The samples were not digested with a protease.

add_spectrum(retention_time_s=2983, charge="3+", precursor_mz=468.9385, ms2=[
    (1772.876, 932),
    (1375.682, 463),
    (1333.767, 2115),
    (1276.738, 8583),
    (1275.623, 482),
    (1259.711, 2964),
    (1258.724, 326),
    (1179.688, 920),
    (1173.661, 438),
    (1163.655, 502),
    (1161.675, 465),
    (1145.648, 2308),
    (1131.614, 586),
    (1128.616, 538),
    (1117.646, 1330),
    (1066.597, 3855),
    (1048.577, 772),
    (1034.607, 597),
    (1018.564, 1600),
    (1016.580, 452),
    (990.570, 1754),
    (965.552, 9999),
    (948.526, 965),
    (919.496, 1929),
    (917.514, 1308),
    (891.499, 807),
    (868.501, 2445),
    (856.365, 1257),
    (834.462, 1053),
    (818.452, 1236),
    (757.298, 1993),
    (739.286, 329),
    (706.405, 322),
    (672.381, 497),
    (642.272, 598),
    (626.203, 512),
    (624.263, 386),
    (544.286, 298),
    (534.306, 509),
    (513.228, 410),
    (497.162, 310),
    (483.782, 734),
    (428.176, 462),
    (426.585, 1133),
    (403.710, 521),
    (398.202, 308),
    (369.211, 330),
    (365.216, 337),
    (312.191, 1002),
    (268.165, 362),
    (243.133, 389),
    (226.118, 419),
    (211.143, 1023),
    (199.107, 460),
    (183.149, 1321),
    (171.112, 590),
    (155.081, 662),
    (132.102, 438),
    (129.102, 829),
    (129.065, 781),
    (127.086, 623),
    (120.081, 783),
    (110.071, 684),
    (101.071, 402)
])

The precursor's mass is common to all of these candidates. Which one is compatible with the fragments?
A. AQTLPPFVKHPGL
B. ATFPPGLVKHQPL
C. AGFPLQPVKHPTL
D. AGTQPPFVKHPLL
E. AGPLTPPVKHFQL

AGPLTPPVKHFQL, candidate E.

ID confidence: 99%
Interpreted peaks: 132.102: y1 +L | 544.286: y4 +HFQ | 672.381: y5 +K | 868.501: y7 +PV | 965.552: y8 +P | 1066.597: y9 +T | 1179.688: y10 +L | 1276.738: y11 +P | 1333.767: y12 +G | 129.065: b2 +AG | 226.118: b3 +P | 1145.648: b11 | 243.133: y2-17 | 948.526: y8-17 | 1161.675: y10-18 | 1258.724: y11-18 | 1259.711: y11-17 | 1128.616: b11-17 | 101.071: a2 | 1117.646: a11 | 127.086: int GP-28 | 155.081: int GP | 171.112: int TP-28 | 183.149: int PL-28 | 199.107: int TP | 211.143: int PL | 268.165: int GPL | 312.191: int PLT | 369.211: int GPLT | 706.405: int PPVKHF | 110.071: imm. H | 120.081: imm. F